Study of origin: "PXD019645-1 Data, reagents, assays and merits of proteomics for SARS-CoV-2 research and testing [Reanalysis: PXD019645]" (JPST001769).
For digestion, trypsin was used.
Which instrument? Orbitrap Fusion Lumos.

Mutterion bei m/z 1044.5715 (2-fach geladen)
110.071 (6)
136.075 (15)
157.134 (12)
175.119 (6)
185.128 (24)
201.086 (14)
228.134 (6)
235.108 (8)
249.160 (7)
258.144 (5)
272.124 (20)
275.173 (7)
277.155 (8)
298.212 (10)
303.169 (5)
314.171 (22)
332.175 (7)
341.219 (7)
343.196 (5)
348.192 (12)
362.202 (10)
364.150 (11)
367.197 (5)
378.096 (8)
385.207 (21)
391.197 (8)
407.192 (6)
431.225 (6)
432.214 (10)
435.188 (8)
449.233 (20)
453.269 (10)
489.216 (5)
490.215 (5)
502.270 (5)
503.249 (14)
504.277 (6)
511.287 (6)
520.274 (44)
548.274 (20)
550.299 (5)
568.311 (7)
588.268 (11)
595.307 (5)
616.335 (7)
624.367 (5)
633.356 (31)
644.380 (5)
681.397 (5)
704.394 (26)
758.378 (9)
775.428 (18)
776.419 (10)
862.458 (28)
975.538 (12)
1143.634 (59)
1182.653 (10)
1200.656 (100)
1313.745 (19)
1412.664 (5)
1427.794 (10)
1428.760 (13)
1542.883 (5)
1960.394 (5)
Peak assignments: 136.08 = Y immonium, 157.13 = a(2), 185.13 = b(2), 201.09 = internal AE, 228.13 = internal LN, 235.11 = internal AY, 249.16 = internal YL-CO, 258.14 = y(2)-NH3, 272.12 = internal AEA, 275.17 = y(2), 277.16 = internal YL, 314.17 = b(3), 341.22 = internal LNL, 343.20 = internal ALSA, 348.19 = internal AYL, 362.20 = y(3), 364.15 = internal EAY, 367.20 = b(4)-H2O, 385.21 = b(4), 391.20 = internal YLN, 431.23 = y(4)-H2O, 432.21 = y(4)-NH3, 435.19 = internal AEAY, 449.23 = y(4), 502.27 = y(5)-H2O, 503.25 = y(5)-NH3, 511.29 = internal PALSAA, 520.27 = y(5), 548.27 = b(5), 616.34 = y(6)-NH3, 633.36 = y(6), 704.39 = y(7), 758.38 = b(7)-NH3, 775.43 = y(8), 862.46 = y(9), 975.54 = y(10), 1143.63 = y(12), 1182.65 = y(13)-H2O, 1200.66 = y(13), 1313.75 = y(14), 1427.79 = y(15)
ID: LAEAYLNLGPALSAALASSQK
ID confidence: very high, 99%
Molecular formula: C93H154N24O30 | Error: +1.0 ppm | Bonds covered: 17 of 20 | Neutral mass: 2087.128 Da | Stretches of unproven order: L1-A2, P10-A11, Q20-K21